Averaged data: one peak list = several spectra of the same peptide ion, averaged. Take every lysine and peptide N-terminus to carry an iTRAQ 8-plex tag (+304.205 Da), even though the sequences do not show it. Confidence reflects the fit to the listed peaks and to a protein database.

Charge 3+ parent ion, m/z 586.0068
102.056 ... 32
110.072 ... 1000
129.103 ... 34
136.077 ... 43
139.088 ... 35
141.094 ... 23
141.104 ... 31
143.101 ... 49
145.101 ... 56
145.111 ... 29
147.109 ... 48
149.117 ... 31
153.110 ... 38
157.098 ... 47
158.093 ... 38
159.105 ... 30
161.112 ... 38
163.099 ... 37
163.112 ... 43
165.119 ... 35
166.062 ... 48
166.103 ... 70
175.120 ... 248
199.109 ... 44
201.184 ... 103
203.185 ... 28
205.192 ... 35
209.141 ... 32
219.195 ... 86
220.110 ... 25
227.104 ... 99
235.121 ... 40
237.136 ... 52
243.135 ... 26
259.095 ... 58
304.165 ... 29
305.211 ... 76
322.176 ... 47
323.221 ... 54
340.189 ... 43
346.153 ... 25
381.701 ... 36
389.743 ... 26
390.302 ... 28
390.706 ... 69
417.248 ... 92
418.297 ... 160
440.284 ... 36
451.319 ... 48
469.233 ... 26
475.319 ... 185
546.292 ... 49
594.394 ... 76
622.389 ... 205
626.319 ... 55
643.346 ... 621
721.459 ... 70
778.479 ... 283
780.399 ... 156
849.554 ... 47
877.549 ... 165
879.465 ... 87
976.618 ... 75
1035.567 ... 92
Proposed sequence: IGFVGVVHPELER (confident, 99%)
Elemental formula: C74[13C]7H130N21[15N]O21
Calculated mass: 1754.9986 Da
Backbone bonds with an ion: 12 of 12
Protein: Phenylalanine--tRNA ligase beta subunit (pheT, P07395)
Protein positions: 659-671
Explained peaks: 110.072 is Imm-H, 643.346 is y5, 778.479 is b5, 175.120 is y1, 622.389 is b3, 475.319 is b2, 877.549 is b6, 418.297 is b1, 780.399 is y6, 227.104 is int(PE), 1035.567 is y9, 417.248 is y3, 879.465 is y7, 305.211 is cleaved tag, 594.394 is a3, 976.618 is b7, 721.459 is b4, 390.706 is y6^2+, 626.319 is y5-NH3, 237.136 is int(VH), 546.292 is y4, 322.176 is y5^2+, 157.098 is int(VG), 849.554 is a6, 199.109 is int(PE-CO), 340.189 is int(PEL), 235.121 is int(HP), 158.093 is y1-NH3, 381.701 is y6-H2O^2+, 129.103 is int(VG-CO), 102.056 is Imm-E, 209.141 is int(VH-CO), 304.165 is y2, 390.302 is a1, 469.233 is int(PELE), 243.135 is int(EL)

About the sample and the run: organism=Escherichia coli. Note that fragmentation was by HCD.